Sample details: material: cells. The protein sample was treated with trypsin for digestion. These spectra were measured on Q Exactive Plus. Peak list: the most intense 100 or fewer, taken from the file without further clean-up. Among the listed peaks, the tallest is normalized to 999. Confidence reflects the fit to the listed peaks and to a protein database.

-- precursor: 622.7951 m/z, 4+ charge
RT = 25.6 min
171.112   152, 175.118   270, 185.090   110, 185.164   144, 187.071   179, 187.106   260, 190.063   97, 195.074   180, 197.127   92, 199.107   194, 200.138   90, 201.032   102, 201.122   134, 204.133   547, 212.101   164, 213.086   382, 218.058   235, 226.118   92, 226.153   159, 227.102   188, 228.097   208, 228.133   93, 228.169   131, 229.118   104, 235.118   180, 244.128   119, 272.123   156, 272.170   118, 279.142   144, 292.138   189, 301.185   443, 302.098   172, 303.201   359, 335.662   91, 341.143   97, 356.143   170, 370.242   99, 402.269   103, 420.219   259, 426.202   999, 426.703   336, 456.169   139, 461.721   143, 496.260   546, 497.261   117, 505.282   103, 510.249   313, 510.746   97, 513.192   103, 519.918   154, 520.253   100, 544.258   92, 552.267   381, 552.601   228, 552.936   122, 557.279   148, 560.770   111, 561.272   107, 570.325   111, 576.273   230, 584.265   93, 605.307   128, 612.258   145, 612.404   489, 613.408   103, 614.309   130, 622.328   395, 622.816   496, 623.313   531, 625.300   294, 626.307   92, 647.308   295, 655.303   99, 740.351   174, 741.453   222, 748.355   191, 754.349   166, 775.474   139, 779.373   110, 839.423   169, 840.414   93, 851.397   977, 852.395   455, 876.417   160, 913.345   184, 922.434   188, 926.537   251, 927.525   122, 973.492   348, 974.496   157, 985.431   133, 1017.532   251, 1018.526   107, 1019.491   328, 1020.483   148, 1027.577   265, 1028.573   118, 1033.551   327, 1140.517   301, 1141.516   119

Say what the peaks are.
426.202: y7^2, 851.397: y7, 496.260: y4, 852.395: y7 iso1, 426.703: y7^2 iso1, 1019.491: y9, 510.249: y9^2, 1140.517: b11, 625.300: y5, 175.118: y1, 420.219: b8^2, 922.434: y8, 740.351: b7, 302.098: int EDG, 356.143: int PEE, 839.423: b8, 754.349: y6, 272.123: int DGV, 612.258: int PNEDGV, 461.721: y8^2, 456.169: int PNED, 228.169: b2, 1141.516: b11 iso1, 497.261: y4 iso1, 560.770: y10^2, 561.272: y10^2 iso1, 513.192: int PNEDG, 341.143: int PNE, 510.746: y9^2 iso1, 626.307: y5 iso1

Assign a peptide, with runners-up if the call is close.
KVPNEDGVGEDVETPAPEEPHSR - confident, 99%

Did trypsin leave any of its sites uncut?
1 (after K1).

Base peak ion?
The identity of the m/z 426.202 peak is y7^2: the last 7 residues (PEEPHSR), charge 2+.